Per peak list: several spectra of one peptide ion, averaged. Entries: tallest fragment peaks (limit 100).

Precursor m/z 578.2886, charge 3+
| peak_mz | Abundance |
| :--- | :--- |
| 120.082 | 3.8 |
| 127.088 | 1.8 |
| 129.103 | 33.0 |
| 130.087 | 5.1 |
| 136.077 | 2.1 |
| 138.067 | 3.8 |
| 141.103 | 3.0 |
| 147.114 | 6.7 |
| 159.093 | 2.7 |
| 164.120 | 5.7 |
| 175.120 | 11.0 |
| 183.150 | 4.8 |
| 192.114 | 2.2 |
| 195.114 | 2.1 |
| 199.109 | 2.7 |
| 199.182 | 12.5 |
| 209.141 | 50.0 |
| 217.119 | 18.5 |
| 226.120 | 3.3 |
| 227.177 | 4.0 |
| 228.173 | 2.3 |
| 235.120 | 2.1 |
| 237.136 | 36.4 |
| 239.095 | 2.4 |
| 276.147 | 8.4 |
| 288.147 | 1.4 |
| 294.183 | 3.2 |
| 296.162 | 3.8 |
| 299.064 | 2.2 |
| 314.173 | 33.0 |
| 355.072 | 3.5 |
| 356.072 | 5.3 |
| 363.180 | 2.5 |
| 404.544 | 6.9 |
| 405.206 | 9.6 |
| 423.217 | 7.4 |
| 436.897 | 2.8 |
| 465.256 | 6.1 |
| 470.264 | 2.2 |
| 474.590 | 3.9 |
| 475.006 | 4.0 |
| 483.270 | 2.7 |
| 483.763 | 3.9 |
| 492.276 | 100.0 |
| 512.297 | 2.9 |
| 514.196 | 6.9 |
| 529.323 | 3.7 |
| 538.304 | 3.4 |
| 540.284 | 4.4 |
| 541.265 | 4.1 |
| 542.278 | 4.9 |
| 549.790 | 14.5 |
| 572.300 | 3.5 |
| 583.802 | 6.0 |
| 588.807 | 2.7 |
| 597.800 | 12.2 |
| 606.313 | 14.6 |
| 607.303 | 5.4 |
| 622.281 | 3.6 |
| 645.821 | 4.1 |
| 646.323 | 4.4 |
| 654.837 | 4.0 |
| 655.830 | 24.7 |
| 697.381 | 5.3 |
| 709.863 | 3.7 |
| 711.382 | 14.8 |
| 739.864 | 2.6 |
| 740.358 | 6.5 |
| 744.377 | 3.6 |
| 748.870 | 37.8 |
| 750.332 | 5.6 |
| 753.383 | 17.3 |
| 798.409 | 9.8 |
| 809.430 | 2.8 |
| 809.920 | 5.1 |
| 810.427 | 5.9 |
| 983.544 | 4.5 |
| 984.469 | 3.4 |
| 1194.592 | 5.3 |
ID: HVWPDDPANTAPTRR - 99%
Molecular formula: C75H113N25O23
Protein: ATP-dependent RNA helicase HrpB (hrpB, P37024)
Protein positions: 790-804
Protein's organism: Escherichia coli
Identified fragments: 159.093: W immonium | 175.120: y1 | 199.109: PT internal | 209.141: a2 | 237.136: b2 | 405.206: b3-H2O | 423.217: b3 | 483.270: y9-H2O 2+ | 483.763: y9-NH3 2+ | 492.276: y9 2+ | 512.297: y4-NH3 | 514.196: WPDD internal | 529.323: y4 | 549.790: y10 2+ | 607.303: y11 2+ | 655.830: y12 2+ | 739.864: y13-H2O 2+ | 740.358: y13-NH3 2+ | 748.870: y13 2+ | 750.332: b6 | 798.409: y14 2+ | 983.544: y9

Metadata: The sample was taken from Escherichia coli. The fragmentation method was HCD.